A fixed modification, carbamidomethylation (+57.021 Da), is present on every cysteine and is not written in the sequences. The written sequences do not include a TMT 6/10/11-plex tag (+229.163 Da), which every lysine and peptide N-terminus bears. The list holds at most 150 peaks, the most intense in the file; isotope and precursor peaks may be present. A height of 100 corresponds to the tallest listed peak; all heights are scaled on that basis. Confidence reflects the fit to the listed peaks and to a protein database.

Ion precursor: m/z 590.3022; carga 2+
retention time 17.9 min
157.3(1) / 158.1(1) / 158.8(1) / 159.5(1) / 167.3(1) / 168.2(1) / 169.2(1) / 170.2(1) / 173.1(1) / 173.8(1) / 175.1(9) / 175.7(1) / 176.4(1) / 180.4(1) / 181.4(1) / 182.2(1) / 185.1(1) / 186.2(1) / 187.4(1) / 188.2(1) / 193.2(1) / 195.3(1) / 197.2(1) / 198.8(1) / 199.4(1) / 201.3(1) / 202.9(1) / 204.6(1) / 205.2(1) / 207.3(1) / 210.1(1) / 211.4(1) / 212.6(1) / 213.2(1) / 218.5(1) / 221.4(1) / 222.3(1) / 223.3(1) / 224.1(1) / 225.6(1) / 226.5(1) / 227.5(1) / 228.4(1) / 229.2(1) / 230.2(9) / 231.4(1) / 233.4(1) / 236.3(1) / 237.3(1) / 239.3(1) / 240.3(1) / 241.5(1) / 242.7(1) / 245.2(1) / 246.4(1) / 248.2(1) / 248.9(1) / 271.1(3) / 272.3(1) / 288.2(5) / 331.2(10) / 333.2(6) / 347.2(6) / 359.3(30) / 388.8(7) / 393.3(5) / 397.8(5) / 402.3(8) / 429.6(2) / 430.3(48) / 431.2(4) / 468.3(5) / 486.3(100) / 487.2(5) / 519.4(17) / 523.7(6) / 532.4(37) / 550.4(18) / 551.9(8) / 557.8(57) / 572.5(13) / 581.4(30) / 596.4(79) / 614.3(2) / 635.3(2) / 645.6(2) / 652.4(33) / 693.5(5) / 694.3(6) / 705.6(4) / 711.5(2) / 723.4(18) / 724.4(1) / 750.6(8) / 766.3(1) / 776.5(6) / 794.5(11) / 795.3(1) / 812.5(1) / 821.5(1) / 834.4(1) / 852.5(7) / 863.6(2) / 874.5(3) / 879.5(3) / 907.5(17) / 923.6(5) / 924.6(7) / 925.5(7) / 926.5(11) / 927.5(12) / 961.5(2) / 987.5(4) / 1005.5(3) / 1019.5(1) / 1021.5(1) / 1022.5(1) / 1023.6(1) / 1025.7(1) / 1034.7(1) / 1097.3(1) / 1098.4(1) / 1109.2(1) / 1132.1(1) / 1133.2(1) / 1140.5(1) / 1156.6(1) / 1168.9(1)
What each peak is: 175.1 -> y(1) +R, 288.2 -> y(2) +L, 486.3 -> y(4) +PT, 359.3 -> b(1) +E, 430.3 -> b(2) +A, 694.3 -> b(4) +PS[Phospho], 1005.5 -> b(7) +PTL, 271.1 -> y(2)-NH3, 468.3 -> y(4)-H2O, 635.3 -> y(5)-H2O, 652.4 -> y(6)-H3PO4, 723.4 -> y(7)-H3PO4, 596.4 -> b(4)-H3PO4, 693.5 -> b(5)-H3PO4, 794.5 -> b(6)-H3PO4, 874.5 -> b(6)-H2O, 907.5 -> b(7)-H3PO4, 987.5 -> b(7)-H2O, 331.2 -> a(1), 402.3 -> a(2), 581.4 -> parent-H2O++, 431.2 -> b(2) isotope, 487.2 -> y(4) isotope, 724.4 -> y(7)-H3PO4 isotope
Candidate peptides:
  EAPS[Phospho]PTLR, probability 99%
Chemical formula: C45[13C]4H84N12[15N]O18P; Error: -0.1 ppm; Bond coverage: 5 of 7; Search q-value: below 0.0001; Protein: Adenomatous polyposis coli protein (APC, P25054); Observed mass: 1178.590 Da; Stretches of unproven order: P3-S4, P5-T6

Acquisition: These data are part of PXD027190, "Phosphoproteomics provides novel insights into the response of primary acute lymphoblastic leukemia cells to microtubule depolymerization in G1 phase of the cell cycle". The sample was obtained from Homo sapiens. Digestion of the proteins employed trypsin. The mass spectrometer used for acquisition was Orbitrap Fusion Lumos. Fragment masses are of low resolution, good to about 0.5 m/z.